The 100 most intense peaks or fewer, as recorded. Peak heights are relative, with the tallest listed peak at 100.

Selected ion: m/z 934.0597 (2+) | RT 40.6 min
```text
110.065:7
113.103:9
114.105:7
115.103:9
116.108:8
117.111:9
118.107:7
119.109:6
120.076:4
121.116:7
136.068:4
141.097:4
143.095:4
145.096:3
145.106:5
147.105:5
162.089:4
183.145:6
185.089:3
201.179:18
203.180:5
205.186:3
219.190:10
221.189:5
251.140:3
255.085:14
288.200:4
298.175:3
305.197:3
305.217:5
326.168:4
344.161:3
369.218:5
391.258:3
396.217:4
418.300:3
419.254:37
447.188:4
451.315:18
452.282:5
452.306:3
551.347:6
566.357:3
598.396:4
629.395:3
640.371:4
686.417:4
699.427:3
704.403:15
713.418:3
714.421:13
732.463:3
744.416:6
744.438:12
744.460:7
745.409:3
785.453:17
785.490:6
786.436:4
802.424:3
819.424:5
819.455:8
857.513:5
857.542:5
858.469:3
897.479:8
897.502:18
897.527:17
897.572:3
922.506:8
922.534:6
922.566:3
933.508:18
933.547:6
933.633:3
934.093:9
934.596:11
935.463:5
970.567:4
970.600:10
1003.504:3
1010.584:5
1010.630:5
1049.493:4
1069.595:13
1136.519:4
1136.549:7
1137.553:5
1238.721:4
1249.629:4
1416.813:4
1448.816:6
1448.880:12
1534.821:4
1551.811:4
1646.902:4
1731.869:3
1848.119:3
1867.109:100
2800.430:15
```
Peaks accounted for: {"451.315": "y1 +K[+304.2054]", "566.357": "y2 +D", "713.418": "y3 +F", "897.502": "y5 +PS", "1010.584": "y6 +L", "1238.721": "y8 +DI", "1448.816": "y10 +PL", "419.254": "b1 +[+304.2054]-N", "629.395": "b3 +PL", "744.416": "b4 +D", "857.513": "b5 +I", "970.600": "b6 +L", "391.258": "a1", "113.103": "reporter ion", "114.105": "reporter ion", "115.103": "reporter ion", "116.108": "reporter ion", "117.111": "reporter ion", "118.107": "reporter ion", "119.109": "reporter ion", "121.116": "reporter ion"}
Candidate: [+304.2054]-NPLDILPSFDK[+304.2054]
Confidence in the match: 99%
Other candidates: none found
Modifications: an iTRAQ 8-plex tag on the N-terminus and an iTRAQ 8-plex tag on K11 | Monoisotopic mass: 1866.0712 Da | Share of listed intensity explained: 25% | Bond coverage: 8 of 10 | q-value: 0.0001 | From protein: FAM86 N-terminal domain-containing protein (Ahy_B06g081092, A0A444YK47) | Residues: 502-512 | Protein's organism: Arachis hypogaea | Precursor neutral mass: 1866.105 Da

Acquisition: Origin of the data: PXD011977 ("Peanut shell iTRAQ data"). Sample organism: Arachis hypogaea. Proteins were cut into peptides with trypsin. The data come from TripleTOF 5600.